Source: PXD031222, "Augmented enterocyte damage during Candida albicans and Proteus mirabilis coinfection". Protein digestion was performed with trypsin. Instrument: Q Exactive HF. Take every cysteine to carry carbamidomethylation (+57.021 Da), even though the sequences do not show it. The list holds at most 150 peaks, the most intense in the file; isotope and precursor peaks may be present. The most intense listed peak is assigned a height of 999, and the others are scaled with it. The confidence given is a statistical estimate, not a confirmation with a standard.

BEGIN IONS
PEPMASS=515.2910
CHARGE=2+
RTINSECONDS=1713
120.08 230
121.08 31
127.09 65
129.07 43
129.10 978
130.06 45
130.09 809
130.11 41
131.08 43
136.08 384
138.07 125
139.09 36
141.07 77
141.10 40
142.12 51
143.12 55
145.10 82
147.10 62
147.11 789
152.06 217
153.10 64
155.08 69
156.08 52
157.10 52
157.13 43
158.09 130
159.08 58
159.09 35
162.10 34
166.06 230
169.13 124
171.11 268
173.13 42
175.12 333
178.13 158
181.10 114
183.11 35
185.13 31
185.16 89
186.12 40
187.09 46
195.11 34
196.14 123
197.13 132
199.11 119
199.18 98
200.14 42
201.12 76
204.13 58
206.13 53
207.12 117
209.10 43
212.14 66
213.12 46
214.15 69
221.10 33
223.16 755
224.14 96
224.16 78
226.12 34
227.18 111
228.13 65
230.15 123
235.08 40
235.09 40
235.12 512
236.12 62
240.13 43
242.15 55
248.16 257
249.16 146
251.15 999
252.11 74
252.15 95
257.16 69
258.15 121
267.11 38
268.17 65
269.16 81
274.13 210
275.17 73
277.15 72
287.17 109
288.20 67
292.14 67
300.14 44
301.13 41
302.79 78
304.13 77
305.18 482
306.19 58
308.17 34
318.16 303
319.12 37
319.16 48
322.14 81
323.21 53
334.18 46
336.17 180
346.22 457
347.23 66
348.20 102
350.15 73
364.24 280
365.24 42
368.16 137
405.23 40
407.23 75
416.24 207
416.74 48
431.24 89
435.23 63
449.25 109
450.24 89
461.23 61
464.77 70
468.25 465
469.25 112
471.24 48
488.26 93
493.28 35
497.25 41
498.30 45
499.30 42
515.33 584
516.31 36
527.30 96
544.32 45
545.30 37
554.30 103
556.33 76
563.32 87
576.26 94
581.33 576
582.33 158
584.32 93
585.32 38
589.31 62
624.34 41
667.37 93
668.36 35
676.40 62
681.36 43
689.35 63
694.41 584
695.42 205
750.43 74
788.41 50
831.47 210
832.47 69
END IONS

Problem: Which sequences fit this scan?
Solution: TPHLLYGTK
Probability: 0.99
Competing matches: n/a

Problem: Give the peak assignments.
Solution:
| m/z | ion |
|---|---|
| 129.10 | y1-H2O |
| 130.09 | y1-NH3 |
| 130.11 | y1-H2O 13C |
| 136.08 | immonium Y |
| 147.11 | y1 |
| 171.11 | a2 |
| 181.10 | b2-H2O |
| 199.11 | b2 |
| 230.15 | y2-H2O |
| 248.16 | y2 |
| 287.17 | y3-H2O |
| 304.13 | YGT-H2O internal |
| 305.18 | y3 |
| 306.19 | y3 13C |
| 308.17 | a3 |
| 318.16 | b3-H2O |
| 319.16 | b3-H2O 13C |
| 322.14 | YGT internal |
| 334.18 | LYG internal |
| 336.17 | b3 |
| 348.20 | PHL internal |
| 364.24 | HLL internal |
| 365.24 | HLL internal 13C |
| 407.23 | y7-H2O^2+ |
| 416.24 | y7^2+ |
| 431.24 | b4-H2O |
| 435.23 | LYGT internal |
| 449.25 | b4 |
| 464.77 | y8^2+ |
| 468.25 | y4 |
| 469.25 | y4 13C |
| 527.30 | HLLY internal |
| 544.32 | b5-H2O |
| 563.32 | y5-H2O |
| 581.33 | y5 |
| 582.33 | y5 13C |
| 676.40 | y6-H2O |
| 694.41 | y6 |
| 695.42 | y6 13C |
| 831.47 | y7 |
| 832.47 | y7 13C |